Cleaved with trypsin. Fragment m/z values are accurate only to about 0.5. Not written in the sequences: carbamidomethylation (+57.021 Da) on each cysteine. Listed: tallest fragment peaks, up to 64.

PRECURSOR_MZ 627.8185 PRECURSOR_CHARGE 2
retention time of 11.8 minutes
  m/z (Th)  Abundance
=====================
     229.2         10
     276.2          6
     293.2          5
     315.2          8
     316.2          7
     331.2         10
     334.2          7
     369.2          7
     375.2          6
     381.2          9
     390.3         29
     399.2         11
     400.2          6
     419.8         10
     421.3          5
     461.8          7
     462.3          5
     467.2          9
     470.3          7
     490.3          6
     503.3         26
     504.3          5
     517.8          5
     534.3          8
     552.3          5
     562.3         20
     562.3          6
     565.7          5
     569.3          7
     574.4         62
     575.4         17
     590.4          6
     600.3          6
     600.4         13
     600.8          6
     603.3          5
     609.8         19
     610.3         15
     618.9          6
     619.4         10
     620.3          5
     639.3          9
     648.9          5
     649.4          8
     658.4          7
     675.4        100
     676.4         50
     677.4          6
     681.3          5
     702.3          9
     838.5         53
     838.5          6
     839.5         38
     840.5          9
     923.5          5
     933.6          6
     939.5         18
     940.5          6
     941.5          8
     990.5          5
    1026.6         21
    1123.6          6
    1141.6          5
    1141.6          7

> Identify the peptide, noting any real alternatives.
1. IDSTYTALSQR, probability 0.99

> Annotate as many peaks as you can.
- 390.3: y3+
- 503.3: y4+
- 574.4: y5+
- 675.4: y6+
- 838.5: y7+
- 419.8: y7++
- 939.5: y8+
- 470.3: y8++
- 1026.6: y9+
- 1141.6: y10+
- 229.2: b2+
- 316.2: b3+
- 681.3: b6+
- 658.4: y6-NH3+
- 1123.6: y10-H2O+
- 399.2: b4-H2O+
- 562.3: b5-H2O+
- 552.3: a5+
- 618.9: parent-H2O++
- 504.3: y4+ iso1
- 575.4: y5+ iso1
- 676.4: y6+ iso1
- 940.5: y8+ iso1

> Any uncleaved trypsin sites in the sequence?
Count: 0.

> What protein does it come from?
Probable mannosyltransferase YUR1 (YUR1, P26725), residues 37 to 47.

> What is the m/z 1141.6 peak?
The ion y10+ gives the peak at m/z 1141.6; it corresponds to the last 10 residues (DSTYTALSQR), charge 1+.

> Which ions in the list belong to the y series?
y3, y4, y5, y6, y7, y8, y9 and y10.